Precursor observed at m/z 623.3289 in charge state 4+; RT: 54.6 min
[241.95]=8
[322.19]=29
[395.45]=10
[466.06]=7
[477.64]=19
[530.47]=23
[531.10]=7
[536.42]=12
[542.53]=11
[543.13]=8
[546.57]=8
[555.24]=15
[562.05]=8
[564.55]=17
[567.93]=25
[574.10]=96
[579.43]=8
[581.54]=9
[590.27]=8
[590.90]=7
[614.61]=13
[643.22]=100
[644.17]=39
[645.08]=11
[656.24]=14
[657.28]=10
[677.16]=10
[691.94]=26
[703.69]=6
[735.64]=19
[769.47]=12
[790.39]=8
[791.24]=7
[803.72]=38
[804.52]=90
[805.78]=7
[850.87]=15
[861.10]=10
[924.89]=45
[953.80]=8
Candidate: (tmt)-TTSSAIYMNLASHIQPGTVNR (prob. 90%)
Mods: a TMT 6/10/11-plex tag on the N-terminus
Elemental formula: C104[13C]4H177N30[15N]O34S
Calculated mass: 2489.2899 Da
Precursor mass error: -1.4 ppm
Cleavages seen: 8 of 20
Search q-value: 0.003
Protein: Transcriptional repressor p66-beta (GATAD2B, Q8WXI9)
Location: 311-331
Organism: Homo sapiens
Residues the ladder does not order: T1-I6, N9-L10, I14-Q15, P16-R21
Matched peaks:
y(6) 2+	322.19
y(10) 2+	555.24
y(15) 3+	567.93
y(11)-H2O 2+	581.54
y(11) 2+	590.27
y(6)	643.22
y(6) 13C	644.17
b(10) 2+	656.24
b(11) 2+	691.94
y(13) 2+	703.69
b(12) 2+	735.64
y(14) 2+	769.47
b(6)	790.39
b(13) 2+	803.72
y(15) 2+	850.87
b(15) 2+	924.89

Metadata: The sample comes from Homo sapiens. Sample conditions: material: nuclear lysate; extract: streptavidin enrichment of biotin-tagged chromatin proteins. The enzyme used for digestion was trypsin. MS instrument: LTQ Orbitrap | fragmentation: CID. Fragment masses are of low resolution, good to about 0.5 m/z.